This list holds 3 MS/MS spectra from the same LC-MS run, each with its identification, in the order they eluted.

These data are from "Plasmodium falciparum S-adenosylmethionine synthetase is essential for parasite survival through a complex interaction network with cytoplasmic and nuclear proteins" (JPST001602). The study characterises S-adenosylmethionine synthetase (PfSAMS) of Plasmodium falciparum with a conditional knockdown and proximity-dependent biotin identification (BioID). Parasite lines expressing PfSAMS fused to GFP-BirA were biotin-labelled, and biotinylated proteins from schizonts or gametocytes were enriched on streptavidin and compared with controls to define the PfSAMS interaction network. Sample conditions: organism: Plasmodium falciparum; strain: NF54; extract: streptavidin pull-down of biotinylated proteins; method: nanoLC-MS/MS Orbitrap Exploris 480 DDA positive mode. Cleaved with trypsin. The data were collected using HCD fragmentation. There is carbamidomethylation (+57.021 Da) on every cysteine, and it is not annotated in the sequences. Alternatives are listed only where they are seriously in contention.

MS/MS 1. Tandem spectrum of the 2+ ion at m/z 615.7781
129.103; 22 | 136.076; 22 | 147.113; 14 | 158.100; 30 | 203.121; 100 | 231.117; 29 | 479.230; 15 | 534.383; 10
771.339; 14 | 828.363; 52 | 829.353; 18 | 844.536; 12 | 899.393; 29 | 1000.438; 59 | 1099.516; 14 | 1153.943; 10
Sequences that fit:
  MVTAGYECTAK, very high
Mods: only the fixed ones
Monoisotopic mass: 1229.5420 Da
Residues whose order the peaks leave open: Y6-E7, C8-A10
Peak assignments: 129.10 = y1-H2O; 136.08 = imm. Y; 147.11 = y1; 203.12 = a2; 231.12 = b2; 479.23 = y4; 771.34 = y6; 828.36 = y7; 899.39 = y8; 1000.44 = y9; 1099.52 = y10

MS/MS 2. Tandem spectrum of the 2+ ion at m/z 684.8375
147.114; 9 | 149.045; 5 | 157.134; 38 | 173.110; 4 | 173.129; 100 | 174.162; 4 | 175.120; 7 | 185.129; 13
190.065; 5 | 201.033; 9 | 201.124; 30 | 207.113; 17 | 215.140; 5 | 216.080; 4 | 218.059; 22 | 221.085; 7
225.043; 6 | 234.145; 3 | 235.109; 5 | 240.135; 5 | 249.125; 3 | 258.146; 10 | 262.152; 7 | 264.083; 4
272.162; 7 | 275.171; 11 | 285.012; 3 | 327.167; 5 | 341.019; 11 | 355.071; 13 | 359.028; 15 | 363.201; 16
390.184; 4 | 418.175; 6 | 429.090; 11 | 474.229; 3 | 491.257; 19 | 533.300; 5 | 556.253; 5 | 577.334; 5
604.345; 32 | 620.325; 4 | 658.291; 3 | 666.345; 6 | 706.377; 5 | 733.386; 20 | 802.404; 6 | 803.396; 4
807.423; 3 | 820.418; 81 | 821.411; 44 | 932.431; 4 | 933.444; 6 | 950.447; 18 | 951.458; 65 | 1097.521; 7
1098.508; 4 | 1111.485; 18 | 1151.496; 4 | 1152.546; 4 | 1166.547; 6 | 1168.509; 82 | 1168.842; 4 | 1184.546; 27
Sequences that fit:
  AISFESNSGSLEK, very high
Mods: none
Monoisotopic mass: 1367.6569 Da
Residues whose order the peaks leave open: A1-I2, S6-N7, G9-E12
Peak assignments: 147.11 = y1; 157.13 = a2; 185.13 = b2; 258.15 = y2-H2O; 272.16 = b3; 533.30 = y5; 620.33 = y6; 803.40 = y8-H2O; 821.41 = y8; 932.43 = y9-H2O; 950.45 = y9; 1097.52 = y10; 1166.55 = y11-H2O; 1184.55 = y11

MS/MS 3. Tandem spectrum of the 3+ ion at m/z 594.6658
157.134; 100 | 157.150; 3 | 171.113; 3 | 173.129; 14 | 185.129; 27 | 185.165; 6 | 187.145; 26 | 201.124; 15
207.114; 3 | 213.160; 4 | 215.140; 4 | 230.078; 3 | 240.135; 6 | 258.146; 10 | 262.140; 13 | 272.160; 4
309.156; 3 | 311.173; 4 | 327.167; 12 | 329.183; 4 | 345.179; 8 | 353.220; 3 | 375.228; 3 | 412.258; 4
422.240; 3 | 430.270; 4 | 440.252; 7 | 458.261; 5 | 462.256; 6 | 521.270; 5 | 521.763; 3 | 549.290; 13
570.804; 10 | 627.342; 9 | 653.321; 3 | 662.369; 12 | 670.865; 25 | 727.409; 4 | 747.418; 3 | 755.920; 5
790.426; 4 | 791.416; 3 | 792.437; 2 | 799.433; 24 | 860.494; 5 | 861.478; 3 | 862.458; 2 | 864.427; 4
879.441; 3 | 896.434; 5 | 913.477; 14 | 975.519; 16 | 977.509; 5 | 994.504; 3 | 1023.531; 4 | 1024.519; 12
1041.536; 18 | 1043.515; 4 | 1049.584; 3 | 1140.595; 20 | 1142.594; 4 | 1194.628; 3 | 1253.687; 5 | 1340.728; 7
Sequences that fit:
  ALSGLSLVQNHLSSLDK, very high
Mods: none
Monoisotopic mass: 1780.9683 Da
Residues whose order the peaks leave open: A1-L2, D16-K17
Peak assignments: 157.13 = a2; 171.11 = internal GL; 173.13 = internal LS-CO; 185.13 = b2; 185.17 = internal LV-CO; 201.12 = internal LS; 213.16 = internal LV; 240.14 = internal LSG-H2O; 258.15 = internal LSG; 262.14 = y2; 272.16 = b3; 311.17 = b4-H2O; 329.18 = b4; 345.18 = internal SGLS; 375.23 = y3; 462.26 = y4; 521.27 = y9(2+); 549.29 = y5; 570.80 = y10(2+); 627.34 = y11(2+); 662.37 = y6; 670.87 = y12(2+); 727.41 = y13(2+); 755.92 = y14(2+); 790.43 = y15-H2O(2+); 799.43 = y7; 913.48 = y8; 1023.53 = y9-H2O; 1024.52 = y9-NH3; 1041.54 = y9; 1140.60 = y10; 1253.69 = y11; 1340.73 = y12